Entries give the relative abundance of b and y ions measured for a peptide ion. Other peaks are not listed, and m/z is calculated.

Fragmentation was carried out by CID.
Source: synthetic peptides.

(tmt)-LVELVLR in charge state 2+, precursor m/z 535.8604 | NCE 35
{175.12, 25}(y1) {288.20, 4}(y2) {315.20, 14}(y5++)
{343.25, 27}(b1) {387.27, 3}(y3) {442.32, 17}(b2)
{500.36, 45}(y4) {571.37, 55}(b3) {629.40, 19}(y5)
{684.45, 66}(b4) {728.47, 49}(y6) {783.52, 100}(b5)
{896.60, 38}(b6)

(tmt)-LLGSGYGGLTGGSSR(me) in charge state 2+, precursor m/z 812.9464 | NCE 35
{276.17, 3}(y2) {343.25, 100}(b1) {346.19, 1}(y7++)
{363.20, 4}(y3) {403.21, 2}(y9++) {420.22, 4}(y4)
{456.34, 69}(b2) {477.24, 17}(y5) {484.74, 2}(y10++)
{513.36, 40}(b3) {556.77, 1}(y12++) {578.29, 23}(y6)
{585.28, 1}(y13++) {600.39, 39}(b4) {641.82, 2}(y14++)
{657.41, 38}(b5) {691.37, 9}(y7) {748.39, 16}(y8)
{805.42, 44}(y9) {820.48, 15}(b6) {877.50, 20}(b7)
{934.52, 28}(b8) {968.48, 17}(y10) {1025.50, 31}(y11)
{1047.60, 23}(b9) {1112.53, 22}(y12) {1148.65, 13}(b10)
{1169.55, 68}(y13) {1205.67, 4}(b11) {1262.69, 5}(b12)
{1282.64, 40}(y14) {1349.73, 3}(b13) {1436.76, 5}(b14)

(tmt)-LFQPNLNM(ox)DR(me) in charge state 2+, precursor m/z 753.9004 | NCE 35
{304.16, 1}(y2) {343.25, 31}(b1) {490.32, 35}(b2)
{565.24, 3}(y4) {618.38, 100}(b3) {678.32, 4}(y5)
{715.43, 2}(b4) {792.37, 3}(y6) {829.48, 11}(b5)
{889.42, 66}(y7) {942.56, 18}(b6) {1017.48, 14}(y8)
{1056.60, 7}(b7) {1164.55, 36}(y9) {1203.64, 2}(b8)
{1318.67, 35}(b9)

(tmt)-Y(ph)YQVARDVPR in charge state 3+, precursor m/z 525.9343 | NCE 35
{175.12, 11}(y1) {272.17, 14}(y2) {321.69, 8}(y5++)
{357.21, 28}(y6++) {371.24, 67}(y3) {406.74, 12}(y7++)
{470.77, 2}(y8++) {473.20, 7}(b1) {486.27, 18}(y4)
{545.77, 27}(b6++) {552.30, 6}(y9++) {603.28, 100}(b7++)
{636.26, 11}(b2) {652.82, 31}(b8++) {701.34, 10}(b9++)
{713.41, 2}(y6) {764.32, 24}(b3) {863.39, 13}(b4)
{934.43, 5}(b5)

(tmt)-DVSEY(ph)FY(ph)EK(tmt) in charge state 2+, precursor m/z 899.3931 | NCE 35
{345.20, 99}(b1) {376.28, 55}(y1) {444.27, 100}(b2)
{505.32, 19}(y2) {531.30, 21}(b3) {660.34, 59}(b4)
{677.76, 6}(y7++) {727.30, 2}(y8++) {748.35, 20}(y3)
{903.37, 5}(b5) {1050.44, 17}(b6) {1138.45, 41}(y5)
{1267.49, 2}(y6) {1293.47, 11}(b7) {1354.52, 78}(y7)
{1422.51, 32}(b8) {1453.59, 43}(y8)

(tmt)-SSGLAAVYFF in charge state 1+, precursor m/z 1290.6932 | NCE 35
{404.23, 2}(b2) {461.26, 8}(b3) {574.34, 22}(b4)
{645.38, 41}(b5) {716.41, 76}(b6) {815.48, 100}(b7)
{978.55, 86}(b8) {1125.61, 66}(b9)

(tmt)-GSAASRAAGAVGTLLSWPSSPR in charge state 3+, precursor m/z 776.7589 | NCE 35
{272.17, 7}(y2) {287.19, 5}(b1) {359.20, 4}(y3)
{365.19, 4}(y6++) {374.22, 4}(b2) {380.22, 16}(b6++)
{415.74, 4}(b7++) {445.26, 12}(b3) {446.24, 5}(y4)
{451.26, 4}(b8++) {465.25, 4}(y8++) {479.77, 9}(b9++)
{515.29, 21}(b10++) {516.30, 21}(b4) {521.79, 4}(y9++)
{543.29, 75}(y5) {564.82, 16}(b11++) {572.31, 7}(y10++)
{593.33, 12}(b12++) {603.33, 11}(b5) {643.85, 84}(b13++)
{650.36, 2}(y12++) {700.40, 100}(b14++) {714.39, 7}(y14++)
{729.37, 42}(y6) {749.90, 53}(y15++) {756.94, 65}(b15++)
{759.43, 18}(b6) {785.42, 18}(y16++) {800.45, 61}(b16++)
{816.40, 65}(y7) {830.47, 26}(b7) {863.47, 9}(y17++)
{893.49, 42}(b17++) {906.99, 4}(y18++) {929.48, 53}(y8)
{942.02, 11}(b18++) {942.51, 14}(y19++) {958.53, 4}(b9)
{978.03, 26}(y20++) {985.54, 12}(b19++) {1021.54, 21}(y21++)
{1029.05, 12}(b20++) {1029.56, 16}(b10) {1042.57, 19}(y9)
{1077.58, 21}(b21++) {1128.63, 7}(b11) {1143.62, 12}(y10)
{1185.65, 4}(b12) {1200.64, 35}(y11) {1286.70, 5}(b13)
{1299.71, 9}(y12) {1370.74, 2}(y13) {1399.79, 5}(b14)
{1427.76, 5}(y14) {1498.80, 4}(y15) {1512.87, 2}(b15)
{1569.84, 9}(y16) {1599.90, 5}(b16)

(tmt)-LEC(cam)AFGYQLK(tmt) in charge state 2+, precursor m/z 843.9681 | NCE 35
{343.25, 35}(b1) {376.28, 85}(y1) {472.30, 76}(b2)
{489.36, 55}(y2) {492.79, 4}(y6++) {617.42, 46}(y3)
{632.33, 68}(b3) {672.84, 6}(y9++) {703.36, 72}(b4)
{780.48, 48}(y4) {837.50, 33}(y5) {850.43, 25}(b5)
{907.45, 48}(b6) {984.57, 100}(y6) {1055.61, 56}(y7)
{1070.52, 46}(b7) {1198.58, 74}(b8) {1215.64, 87}(y8)
{1311.66, 54}(b9) {1344.68, 57}(y9)

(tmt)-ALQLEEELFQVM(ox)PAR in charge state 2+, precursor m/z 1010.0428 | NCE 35
{301.21, 12}(b1) {343.21, 21}(y3) {414.29, 29}(b2)
{489.27, 2}(y8++) {490.24, 12}(y4) {542.35, 63}(b3)
{589.31, 6}(y5) {655.43, 42}(b4) {717.37, 12}(y6)
{784.48, 60}(b5) {803.40, 2}(y13++) {864.44, 16}(y7)
{913.52, 83}(b6) {977.52, 40}(y8) {1042.56, 100}(b7)
{1106.57, 17}(y9) {1155.65, 64}(b8) {1235.61, 21}(y10)
{1302.71, 46}(b9) {1364.65, 18}(y11) {1430.77, 37}(b10)
{1477.74, 18}(y12) {1529.84, 45}(b11) {1605.79, 10}(y13)
{1676.88, 15}(b12) {1718.88, 8}(y14) {1844.97, 3}(b14)

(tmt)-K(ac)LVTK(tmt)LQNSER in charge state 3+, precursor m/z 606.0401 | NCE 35
{175.12, 5}(y1) {357.24, 1}(b4++) {373.69, 2}(y6++)
{391.19, 2}(y3) {400.28, 21}(b1) {505.24, 5}(y4)
{513.36, 13}(b2) {535.87, 28}(b5++) {552.32, 3}(y7++)
{592.41, 18}(b6++) {612.43, 7}(b3) {633.30, 5}(y5)
{652.38, 17}(y9++) {656.44, 35}(b7++) {708.92, 39}(y10++)
{713.48, 27}(b4) {746.38, 6}(y6) {756.98, 18}(b9++)
{821.50, 100}(b10++)

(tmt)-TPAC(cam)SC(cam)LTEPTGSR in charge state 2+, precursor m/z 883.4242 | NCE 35
{331.22, 29}(b1) {499.31, 8}(b3) {517.27, 55}(y5)
{646.32, 6}(y6) {659.34, 8}(b4) {718.32, 17}(y13++)
{746.37, 5}(b5) {747.36, 13}(y7) {860.45, 10}(y8)
{906.40, 5}(b6) {1019.49, 10}(b7) {1020.48, 13}(y9)
{1107.51, 14}(y10) {1120.53, 11}(b8) {1249.58, 47}(b9)
{1267.54, 9}(y11) {1338.58, 5}(y12) {1435.63, 100}(y13)
{1447.68, 2}(b11) {1591.73, 3}(b13)

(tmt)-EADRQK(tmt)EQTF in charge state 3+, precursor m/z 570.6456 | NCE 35
{166.09, 1}(y1) {267.13, 5}(y2) {351.19, 12}(b4++)
{359.21, 10}(b1) {395.19, 1}(y3) {415.22, 4}(b5++)
{430.25, 28}(b2) {441.25, 3}(y5++) {524.24, 1}(y4)
{545.28, 67}(b3) {583.33, 100}(y7++) {593.85, 4}(b6++)
{640.84, 3}(y8++) {658.37, 13}(b7++) {676.36, 24}(y9++)
{701.38, 4}(b4) {722.40, 5}(b8++) {772.93, 1}(b9++)
{829.44, 3}(b5) {881.49, 4}(y5) {1009.55, 5}(y6)